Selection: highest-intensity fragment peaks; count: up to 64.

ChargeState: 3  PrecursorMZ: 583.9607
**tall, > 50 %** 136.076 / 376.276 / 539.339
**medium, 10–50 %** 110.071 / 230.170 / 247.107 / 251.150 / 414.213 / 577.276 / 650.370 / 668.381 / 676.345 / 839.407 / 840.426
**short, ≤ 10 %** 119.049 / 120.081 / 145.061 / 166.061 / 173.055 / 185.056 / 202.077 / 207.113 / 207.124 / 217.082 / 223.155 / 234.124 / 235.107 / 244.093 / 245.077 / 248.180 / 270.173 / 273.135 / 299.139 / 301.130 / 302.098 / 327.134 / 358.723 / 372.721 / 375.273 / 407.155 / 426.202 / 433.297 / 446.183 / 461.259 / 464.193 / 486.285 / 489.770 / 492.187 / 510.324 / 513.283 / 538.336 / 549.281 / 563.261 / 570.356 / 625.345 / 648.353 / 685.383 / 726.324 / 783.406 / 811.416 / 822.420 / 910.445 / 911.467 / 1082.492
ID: LHYYVYAGDEYK[TMT6plex] [0.50] / IHYYVYAGDEYK[TMT6plex] [0.50]
Observed mass: 1748.860 Da
Fragment assignments (top candidate): 376.276 [y1]; 539.339 [y2]; 270.173 [y2^2+]; 668.381 [y3]; 783.406 [y4]; 840.426 [y5]; 911.467 [y6]; 251.150 [b2]; 414.213 [b3]; 577.276 [b4]; 676.345 [b5]; 839.407 [b6]; 910.445 [b7]; 1082.492 [b9]; 650.370 [y3-18]; 822.420 [y5-18]; 223.155 [a2]; 549.281 [a4]; 648.353 [a5]; 811.416 [a6]; 145.061 [int GD-28]; 173.055 [int GD]; 207.113 [int YA-28]; 217.082 [int DE-28]; 235.107 [int YA]; 244.093 [int AGD]; 245.077 [int DE]; 273.135 [int HY-28]; 299.139 [int YY-28]; 301.130 [int HY]; 302.098 [int GDE]; 327.134 [int YY]; 407.155 [int YAGD]; 426.202 [int YYV]; 464.193 [int HYY]; 563.261 [int HYYV]; 110.071 [immonium H]; 136.076 [immonium Y]; 230.170 [tag ion]

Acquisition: organism=Chryseobacterium sp. P567. The sample: strain: WX1; material: cells; time: 24 h; medium: doxycycline degradation medium. Enzyme used for proteolysis: trypsin. Instrument: Orbitrap Exploris 480; fragmentation: HCD.